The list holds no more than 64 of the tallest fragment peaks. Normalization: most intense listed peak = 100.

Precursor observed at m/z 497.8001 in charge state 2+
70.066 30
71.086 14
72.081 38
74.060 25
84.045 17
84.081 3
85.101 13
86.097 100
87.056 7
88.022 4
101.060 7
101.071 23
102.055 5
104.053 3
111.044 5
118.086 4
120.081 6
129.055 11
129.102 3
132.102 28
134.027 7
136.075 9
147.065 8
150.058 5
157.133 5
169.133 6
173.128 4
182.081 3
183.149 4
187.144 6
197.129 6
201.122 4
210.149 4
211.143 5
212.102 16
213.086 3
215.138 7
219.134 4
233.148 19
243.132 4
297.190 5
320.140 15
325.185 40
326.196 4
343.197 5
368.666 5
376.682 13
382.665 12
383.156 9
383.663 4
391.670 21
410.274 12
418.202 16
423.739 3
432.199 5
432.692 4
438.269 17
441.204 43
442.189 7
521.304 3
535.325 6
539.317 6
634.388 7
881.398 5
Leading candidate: LPNIPVQTI, secure, 99%
Modifications: none | Calculated mass: 993.5859 Da | Precursor mass error: -0.2 ppm | Intensity explained: 58% | Protein match: Transferrin receptor protein 1 (TFRC, P02786) | Species: Homo sapiens | Measured neutral mass: 993.586 Da | Residues whose order the peaks leave open: L1-P2
Labelled peaks: 70.066 -> imm(P), 72.081 -> imm(V), 74.060 -> imm(T), 84.045 -> imm(Q-NH3), 86.097 -> imm(L/I), 87.056 -> imm(N), 101.071 -> imm(Q), 132.102 -> y1, 169.133 -> int. PV-CO, 183.149 -> a2, 197.129 -> int. PV, 211.143 -> b2, 212.102 -> int. PN, 215.138 -> y2-H2O, 233.148 -> y2, 297.190 -> a3, 325.185 -> b3, 343.197 -> y3-H2O, 410.274 -> a4, 438.269 -> b4, 521.304 -> int. PNIPV, 535.325 -> b5, 539.317 -> y5-H2O, 634.388 -> b6

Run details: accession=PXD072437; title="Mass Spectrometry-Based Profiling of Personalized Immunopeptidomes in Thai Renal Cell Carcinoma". The origin of the sample is Homo sapiens. Sample details: material: kidney tumour tissue; clinical group: renal cell carcinoma; extract: HLA class I immunopeptides (W6/32 immunoprecipitation); fraction: 5. Undigested sample; no protease applied. Analysis was carried out on Q Exactive HF.